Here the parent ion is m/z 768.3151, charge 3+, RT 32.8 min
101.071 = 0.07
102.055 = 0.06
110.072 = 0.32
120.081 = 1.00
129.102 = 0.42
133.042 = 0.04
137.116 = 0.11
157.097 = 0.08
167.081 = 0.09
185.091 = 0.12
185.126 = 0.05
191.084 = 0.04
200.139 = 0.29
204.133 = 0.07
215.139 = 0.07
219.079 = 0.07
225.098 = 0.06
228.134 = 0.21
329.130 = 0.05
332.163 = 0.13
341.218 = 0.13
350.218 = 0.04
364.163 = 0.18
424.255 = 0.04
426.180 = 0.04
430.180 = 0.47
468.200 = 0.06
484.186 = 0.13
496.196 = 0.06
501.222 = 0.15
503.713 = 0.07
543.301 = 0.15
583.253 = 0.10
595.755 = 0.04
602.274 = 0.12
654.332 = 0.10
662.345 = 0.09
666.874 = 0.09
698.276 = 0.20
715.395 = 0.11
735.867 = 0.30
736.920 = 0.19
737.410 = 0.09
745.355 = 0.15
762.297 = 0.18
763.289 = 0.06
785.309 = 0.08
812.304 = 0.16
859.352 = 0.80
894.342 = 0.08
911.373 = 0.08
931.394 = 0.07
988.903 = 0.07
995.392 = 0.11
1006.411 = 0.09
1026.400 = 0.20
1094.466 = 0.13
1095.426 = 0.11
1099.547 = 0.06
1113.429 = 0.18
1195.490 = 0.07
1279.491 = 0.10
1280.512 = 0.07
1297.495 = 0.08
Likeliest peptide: C[+39.9949]GKPPC[+57.0215]EVDSPSFPC[+57.0215]THC[+57.0215]GK
Assignment confidence: leaning, 70%
Competing matches: other - doubtful, 30%
Neutral mass: 2301.923 Da
What each peak is:
m/z 102.06: immonium E
m/z 110.07: immonium H
m/z 120.08: immonium F
m/z 129.10: y1-H2O
m/z 133.04: immonium C(cam)
m/z 157.10: int(SP-CO)
m/z 167.08: int(SP-H2O)
m/z 185.09: int(SP)
m/z 204.13: y2
m/z 329.13: b3
m/z 364.16: y3
m/z 426.18: b4
m/z 430.18: y7++
m/z 484.19: int(PPC[+57.0215]E)
m/z 496.20: int(PC[+57.0215]TH)
m/z 501.22: y4
m/z 503.71: y8++
m/z 583.25: int(PPC[+57.0215]EV)
m/z 595.76: y10++
m/z 602.27: y5
m/z 698.28: int(PPC[+57.0215]EVD)
m/z 762.30: y6
m/z 812.30: b7
m/z 859.35: y7
m/z 894.34: b8-NH3
m/z 911.37: b8
m/z 1006.41: y8
m/z 1026.40: b9
m/z 1095.43: b10-H2O
m/z 1113.43: b10
m/z 1279.49: b12-H2O

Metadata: The sample was prepared from Homo sapiens. The sample: strain: HEK293T; material: nuclear extract pull-down; extract: mononucleosome pull-down, in-gel digest; bait: H2AK119ub1 mononucleosome and unmodified H2A mononucleosome mixed. The protein sample was treated with trypsin for digestion. The mass spectrometer used was Q Exactive, with HCD as the fragmentation method.